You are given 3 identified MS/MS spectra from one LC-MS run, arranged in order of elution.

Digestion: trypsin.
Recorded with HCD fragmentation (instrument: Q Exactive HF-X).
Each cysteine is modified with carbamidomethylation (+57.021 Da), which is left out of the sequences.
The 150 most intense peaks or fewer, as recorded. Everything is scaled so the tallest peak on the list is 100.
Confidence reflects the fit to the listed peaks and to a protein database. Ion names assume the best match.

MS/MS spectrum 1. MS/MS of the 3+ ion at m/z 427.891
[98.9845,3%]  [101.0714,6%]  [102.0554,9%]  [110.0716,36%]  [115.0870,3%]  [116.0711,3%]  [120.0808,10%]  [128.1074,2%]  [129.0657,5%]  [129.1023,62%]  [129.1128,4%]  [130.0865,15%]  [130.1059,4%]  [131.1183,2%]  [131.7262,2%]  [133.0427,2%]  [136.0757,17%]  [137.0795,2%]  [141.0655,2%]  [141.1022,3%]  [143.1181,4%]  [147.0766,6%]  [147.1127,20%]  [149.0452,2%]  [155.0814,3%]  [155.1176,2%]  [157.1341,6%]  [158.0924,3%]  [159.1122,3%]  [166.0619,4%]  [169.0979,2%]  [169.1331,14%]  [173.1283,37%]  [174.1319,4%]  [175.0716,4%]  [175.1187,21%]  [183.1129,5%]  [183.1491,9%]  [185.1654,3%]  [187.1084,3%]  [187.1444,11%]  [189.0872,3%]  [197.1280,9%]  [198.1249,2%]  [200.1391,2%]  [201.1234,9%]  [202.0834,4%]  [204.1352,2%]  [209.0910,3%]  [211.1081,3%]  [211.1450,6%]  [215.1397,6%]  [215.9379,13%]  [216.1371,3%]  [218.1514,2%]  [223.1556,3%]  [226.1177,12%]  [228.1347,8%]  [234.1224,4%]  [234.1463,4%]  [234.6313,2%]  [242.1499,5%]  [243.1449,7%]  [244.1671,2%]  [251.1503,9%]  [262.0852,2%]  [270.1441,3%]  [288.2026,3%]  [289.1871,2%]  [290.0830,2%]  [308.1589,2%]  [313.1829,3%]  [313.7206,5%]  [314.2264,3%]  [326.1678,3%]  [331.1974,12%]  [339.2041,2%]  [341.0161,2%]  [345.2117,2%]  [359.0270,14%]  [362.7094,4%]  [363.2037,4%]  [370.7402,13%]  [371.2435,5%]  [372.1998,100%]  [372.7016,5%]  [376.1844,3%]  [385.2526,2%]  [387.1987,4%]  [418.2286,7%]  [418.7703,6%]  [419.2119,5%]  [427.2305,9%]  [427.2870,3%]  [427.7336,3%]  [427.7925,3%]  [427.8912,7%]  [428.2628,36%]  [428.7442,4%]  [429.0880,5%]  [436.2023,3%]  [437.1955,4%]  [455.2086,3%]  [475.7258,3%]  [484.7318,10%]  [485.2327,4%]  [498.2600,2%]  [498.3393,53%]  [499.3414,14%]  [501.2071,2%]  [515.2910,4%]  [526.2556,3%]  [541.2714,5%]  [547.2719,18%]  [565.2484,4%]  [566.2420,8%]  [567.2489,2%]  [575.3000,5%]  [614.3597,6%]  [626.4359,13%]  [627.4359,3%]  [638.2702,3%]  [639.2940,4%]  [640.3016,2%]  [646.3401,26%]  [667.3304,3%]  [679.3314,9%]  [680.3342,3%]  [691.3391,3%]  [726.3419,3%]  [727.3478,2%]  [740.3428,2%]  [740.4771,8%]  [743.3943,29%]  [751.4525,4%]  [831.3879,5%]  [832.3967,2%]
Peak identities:
- 129.1023: y1-H2O
- 173.1283: a2
- 110.0716: immonium H
- 147.1127: y1
- 130.0865: y1-NH3
- 331.1974: y3
- 226.1177: y4-NH3 2+
- 120.0808: immonium F
- 484.7318: y8 2+
- 201.1234: b2
- 102.0554: immonium E
- 427.8912: prec 3+
- 183.1129: b2-H2O
- 831.3879: y7
- 541.2714: y9 2+
- 174.1319: a2 13C
- 234.1463: y2
- 130.1059: y1-H2O 13C
- 485.2327: y8 2+ 13C
- 667.3304: b6
- 475.7258: y8-H2O 2+
- 313.1829: y3-H2O
- 216.1371: y2-H2O
- 832.3967: y7 13C
- 234.6313: y4 2+
- 501.2071: internal HSEF
Top hit: TVLHSEFHPSK [probable, 95%]

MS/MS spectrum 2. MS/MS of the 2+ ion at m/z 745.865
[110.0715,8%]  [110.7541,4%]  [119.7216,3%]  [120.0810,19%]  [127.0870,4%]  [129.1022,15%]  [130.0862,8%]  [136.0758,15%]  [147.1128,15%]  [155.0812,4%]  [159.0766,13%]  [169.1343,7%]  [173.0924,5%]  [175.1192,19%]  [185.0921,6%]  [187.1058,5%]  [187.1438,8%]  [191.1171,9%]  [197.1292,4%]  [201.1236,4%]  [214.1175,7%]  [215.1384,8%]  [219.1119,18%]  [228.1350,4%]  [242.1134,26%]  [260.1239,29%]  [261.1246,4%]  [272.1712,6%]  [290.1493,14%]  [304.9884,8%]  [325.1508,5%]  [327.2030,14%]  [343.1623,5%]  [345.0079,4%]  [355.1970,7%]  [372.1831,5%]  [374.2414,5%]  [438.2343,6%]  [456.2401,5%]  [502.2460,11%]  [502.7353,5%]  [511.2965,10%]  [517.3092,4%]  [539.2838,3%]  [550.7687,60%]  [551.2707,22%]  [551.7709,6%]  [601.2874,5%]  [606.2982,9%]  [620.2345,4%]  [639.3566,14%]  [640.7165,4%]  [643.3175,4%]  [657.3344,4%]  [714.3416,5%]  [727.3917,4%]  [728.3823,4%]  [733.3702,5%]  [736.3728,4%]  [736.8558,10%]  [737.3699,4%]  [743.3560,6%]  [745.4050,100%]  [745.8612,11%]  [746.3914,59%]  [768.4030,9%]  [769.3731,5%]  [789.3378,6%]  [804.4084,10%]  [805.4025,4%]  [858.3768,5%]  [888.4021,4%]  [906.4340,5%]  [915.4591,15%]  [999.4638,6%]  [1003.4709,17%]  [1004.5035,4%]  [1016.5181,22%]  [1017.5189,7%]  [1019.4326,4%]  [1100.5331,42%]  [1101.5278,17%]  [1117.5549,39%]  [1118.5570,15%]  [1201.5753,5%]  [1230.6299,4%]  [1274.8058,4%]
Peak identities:
- 550.7687: y9 2+
- 1100.5331: y9
- 551.2707: y9 2+ 13C
- 175.1192: y1
- 120.0810: immonium F
- 219.1119: b2
- 1003.4709: y8
- 1101.5278: y9 13C
- 136.0758: immonium Y
- 290.1493: b3
- 745.8612: prec 2+
- 502.2460: y8 2+
- 736.8558: prec-H2O 2+
- 191.1171: a2
- 606.2982: y5
- 110.0715: immonium H
- 743.3560: y6
- 551.7709: y9 2+ 13C2
- 601.2874: y10 2+
- 372.1831: y6 2+
- 1201.5753: y10
- 906.4340: y7
- 888.4021: y7-H2O
Top hit: FAATPPYHGTLCR [confident, 98%]

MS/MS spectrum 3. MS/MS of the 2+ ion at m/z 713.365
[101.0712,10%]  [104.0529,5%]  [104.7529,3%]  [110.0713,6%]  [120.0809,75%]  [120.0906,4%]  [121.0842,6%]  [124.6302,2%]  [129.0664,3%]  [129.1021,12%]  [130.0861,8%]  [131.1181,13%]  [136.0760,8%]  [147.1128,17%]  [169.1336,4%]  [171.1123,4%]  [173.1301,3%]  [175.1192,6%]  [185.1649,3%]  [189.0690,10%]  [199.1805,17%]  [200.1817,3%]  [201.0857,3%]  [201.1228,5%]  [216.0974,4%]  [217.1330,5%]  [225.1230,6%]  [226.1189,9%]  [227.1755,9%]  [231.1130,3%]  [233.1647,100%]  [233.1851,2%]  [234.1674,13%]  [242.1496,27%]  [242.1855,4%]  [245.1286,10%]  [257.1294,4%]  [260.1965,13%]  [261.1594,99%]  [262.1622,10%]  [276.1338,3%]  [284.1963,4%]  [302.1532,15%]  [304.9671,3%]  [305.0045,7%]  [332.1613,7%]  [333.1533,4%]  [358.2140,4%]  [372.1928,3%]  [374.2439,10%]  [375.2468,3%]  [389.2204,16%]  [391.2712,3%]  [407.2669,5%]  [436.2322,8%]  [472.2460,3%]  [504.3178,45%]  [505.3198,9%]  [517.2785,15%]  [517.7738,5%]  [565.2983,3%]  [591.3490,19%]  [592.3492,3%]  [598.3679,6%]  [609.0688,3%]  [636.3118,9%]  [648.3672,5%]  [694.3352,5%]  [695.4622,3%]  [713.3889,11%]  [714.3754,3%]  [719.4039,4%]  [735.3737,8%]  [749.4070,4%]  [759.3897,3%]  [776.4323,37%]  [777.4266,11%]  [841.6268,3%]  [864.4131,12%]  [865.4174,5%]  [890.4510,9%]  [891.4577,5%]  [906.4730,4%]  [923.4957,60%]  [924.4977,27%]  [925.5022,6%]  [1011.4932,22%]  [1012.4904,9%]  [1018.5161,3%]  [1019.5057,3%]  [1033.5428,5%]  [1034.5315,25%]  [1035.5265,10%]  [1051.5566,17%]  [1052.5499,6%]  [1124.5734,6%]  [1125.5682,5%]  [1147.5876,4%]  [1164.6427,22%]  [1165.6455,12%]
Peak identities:
- 120.0809: immonium F
- 1011.4932: y9
- 302.1532: b3
- 864.4131: y8
- 189.0690: b2
- 636.3118: y6
- 1012.4904: y9 13C
- 735.3737: y7
- 436.2322: y4
- 175.1192: y1
- 121.0842: immonium F 13C
- 1124.5734: y10
- 104.0529: immonium M
- 1125.5682: y10 13C
- 865.4174: y8 13C
Top hit: MGLLFEVAEGGFR [probable, 95%]